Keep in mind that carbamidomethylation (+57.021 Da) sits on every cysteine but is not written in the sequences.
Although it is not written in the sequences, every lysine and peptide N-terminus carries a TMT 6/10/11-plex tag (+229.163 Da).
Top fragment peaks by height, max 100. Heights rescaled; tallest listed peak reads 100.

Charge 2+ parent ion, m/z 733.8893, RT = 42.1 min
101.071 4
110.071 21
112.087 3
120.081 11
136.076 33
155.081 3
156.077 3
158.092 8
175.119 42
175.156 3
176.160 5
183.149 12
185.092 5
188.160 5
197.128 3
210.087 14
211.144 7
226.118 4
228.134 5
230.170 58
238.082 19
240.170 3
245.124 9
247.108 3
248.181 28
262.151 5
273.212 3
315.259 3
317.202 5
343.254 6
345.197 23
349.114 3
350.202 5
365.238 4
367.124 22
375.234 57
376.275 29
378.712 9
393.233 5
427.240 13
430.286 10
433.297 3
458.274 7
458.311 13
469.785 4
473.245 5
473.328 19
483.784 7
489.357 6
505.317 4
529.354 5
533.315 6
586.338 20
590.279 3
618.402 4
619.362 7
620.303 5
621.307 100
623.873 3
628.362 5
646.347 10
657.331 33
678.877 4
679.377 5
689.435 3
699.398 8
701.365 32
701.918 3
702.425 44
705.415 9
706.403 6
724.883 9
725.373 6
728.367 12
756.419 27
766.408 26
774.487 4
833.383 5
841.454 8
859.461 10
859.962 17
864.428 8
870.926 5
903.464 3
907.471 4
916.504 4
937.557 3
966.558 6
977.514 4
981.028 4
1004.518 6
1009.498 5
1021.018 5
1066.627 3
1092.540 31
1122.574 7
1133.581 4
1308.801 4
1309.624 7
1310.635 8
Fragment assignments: 175.12 = y1, 262.15 = y2, 375.23 = y3, 766.41 = y6, 1009.50 = y8, 1122.57 = y9, 345.20 = b1, 586.34 = b3, 701.37 = b4, 864.43 = b5, 977.51 = b6, 1092.54 = b7, 158.09 = y1-NH3, 245.12 = y2-NH3, 317.20 = a1, 430.29 = a2, 724.88 = p-H2O++, 725.37 = p-NH3++, 101.07 = Imm-Q, 112.09 = Imm-R-NH3, 136.08 = Imm-Y, 230.17 = whole tag
Assignment: DIQDYLDISR
Confidence: 0.99
Mass error: +1.7 ppm; Bond coverage: 9 of 9

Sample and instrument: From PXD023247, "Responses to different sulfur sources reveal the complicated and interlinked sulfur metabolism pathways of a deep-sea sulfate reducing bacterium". The origin of the sample is Oceanidesulfovibrio marinus. Digestion of the proteins employed trypsin. MS instrument: Q Exactive Plus | fragmentation: HCD.